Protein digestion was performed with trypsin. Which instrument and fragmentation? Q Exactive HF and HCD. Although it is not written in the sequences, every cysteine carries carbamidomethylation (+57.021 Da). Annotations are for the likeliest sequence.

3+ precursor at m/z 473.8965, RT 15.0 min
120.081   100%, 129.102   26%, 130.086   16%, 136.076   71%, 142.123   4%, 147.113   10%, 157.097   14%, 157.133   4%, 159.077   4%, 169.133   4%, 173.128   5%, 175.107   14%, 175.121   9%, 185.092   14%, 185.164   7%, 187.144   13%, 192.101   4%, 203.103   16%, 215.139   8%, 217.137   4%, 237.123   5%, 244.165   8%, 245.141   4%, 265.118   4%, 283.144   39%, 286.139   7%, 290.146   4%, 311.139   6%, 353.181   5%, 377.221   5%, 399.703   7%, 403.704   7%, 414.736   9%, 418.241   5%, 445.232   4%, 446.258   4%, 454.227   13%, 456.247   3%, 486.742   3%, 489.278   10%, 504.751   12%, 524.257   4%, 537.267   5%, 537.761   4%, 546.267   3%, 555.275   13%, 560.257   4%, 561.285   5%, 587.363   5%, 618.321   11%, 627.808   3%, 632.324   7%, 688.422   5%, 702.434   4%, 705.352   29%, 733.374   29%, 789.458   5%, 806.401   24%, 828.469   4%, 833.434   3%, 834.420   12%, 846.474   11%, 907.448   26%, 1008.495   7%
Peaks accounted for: y1 +R = 175.121, y2 +D = 290.146, y3 +K = 418.241, y4 +A = 489.278, y4++ = 245.141, y5 +E = 618.321, y6 +S = 705.352, y6++ = 353.181, y7 +T = 806.401, y7++ = 403.704, y8 +T = 907.448, y8++ = 454.227, y9 +T = 1008.495, y9++ = 504.751, y10++ +T = 555.275, b2 +FY = 311.139, y10-H2O++ = 546.267, y11-H2O++ = 627.808, a2 = 283.144, internal TT-CO = 175.107, internal TT-H2O = 185.092, internal TT = 203.103, internal YT-CO = 237.123, internal YT = 265.118, F immonium = 120.081, Y immonium = 136.076
Ranking:
- FYTTTTSEAKDR (confident, 99%)
Mods: none
Formula: C61H94N16O23
Mass error: -0.1 ppm
Matched intensity: 62%
Precursor neutral mass: 1418.668 Da
Residues whose order the peaks leave open: F1-Y2